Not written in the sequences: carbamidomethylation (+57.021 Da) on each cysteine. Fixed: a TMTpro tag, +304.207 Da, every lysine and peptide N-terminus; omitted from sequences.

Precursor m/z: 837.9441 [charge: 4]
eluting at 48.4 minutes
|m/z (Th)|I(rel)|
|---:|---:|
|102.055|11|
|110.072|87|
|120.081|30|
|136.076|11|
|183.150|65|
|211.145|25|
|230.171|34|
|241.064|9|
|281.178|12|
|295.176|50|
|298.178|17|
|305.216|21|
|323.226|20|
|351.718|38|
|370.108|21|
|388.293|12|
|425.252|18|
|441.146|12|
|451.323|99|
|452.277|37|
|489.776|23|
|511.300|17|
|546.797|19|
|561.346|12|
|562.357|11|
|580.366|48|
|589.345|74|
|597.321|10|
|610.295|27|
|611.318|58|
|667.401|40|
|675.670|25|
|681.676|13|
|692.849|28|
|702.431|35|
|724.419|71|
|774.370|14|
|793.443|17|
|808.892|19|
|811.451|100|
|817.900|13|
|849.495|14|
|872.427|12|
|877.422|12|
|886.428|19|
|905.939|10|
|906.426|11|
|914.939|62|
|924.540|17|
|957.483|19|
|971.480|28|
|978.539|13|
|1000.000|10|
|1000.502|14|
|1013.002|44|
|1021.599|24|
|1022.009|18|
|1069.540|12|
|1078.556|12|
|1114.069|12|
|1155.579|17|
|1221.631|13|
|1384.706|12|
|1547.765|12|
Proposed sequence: FHLFENEYYSHGITLATPLSGSEK (confidence 0.99)
PTMs: only the fixed ones
Calculated monoisotopic mass: 3347.7323 Da
Bond coverage: 22 of 23
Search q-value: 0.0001
Residues whose order the peaks leave open: F1-H2
Fragment annotation:
ion	m/z
y5	811.451
y1	451.323
imm(H)	110.072
b2	589.345
y4	724.419
int. PL-CO	183.150
b12 2+	914.939
b7 2+	611.318
b2 2+	295.176
y2	580.366
b14-H2O 2+	1013.002
y3	667.401
b3 2+	351.718
b3	702.431
imm(F)	120.081
b13 2+	971.480
b8 2+	692.849
b12 3+	610.295
int. PL	211.145
y7	1021.599
b5 2+	489.776
cleaved tag	305.216
b11 2+	886.428
b10-H2O 2+	808.892
b6 2+	546.797
b4 2+	425.252
b14 2+	1022.009
b17-H2O 2+	1155.579
y7 2+	511.300
y5-H2O	793.443
int. PLS	298.178
y6	924.540
b4	849.495
b7	1221.631
b5	978.539
b14 3+	681.676
b10 2+	817.900
b8	1384.706
b11-H2O 2+	877.422
b9	1547.765
b15-H2O 2+	1069.540
b16 2+	1114.069
b15 2+	1078.556
a2	561.346
b12-NH3 2+	906.426
imm(Y)	136.076
y2-H2O	562.357
imm(E)	102.055
b12-H2O 2+	905.939

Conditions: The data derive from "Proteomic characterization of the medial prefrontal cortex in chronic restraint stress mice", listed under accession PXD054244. Species of origin: Mus musculus. Conditions of this sample: material: medial prefrontal cortex. The proteins were cleaved with trypsin. Instrument for these spectra: Orbitrap Fusion Lumos.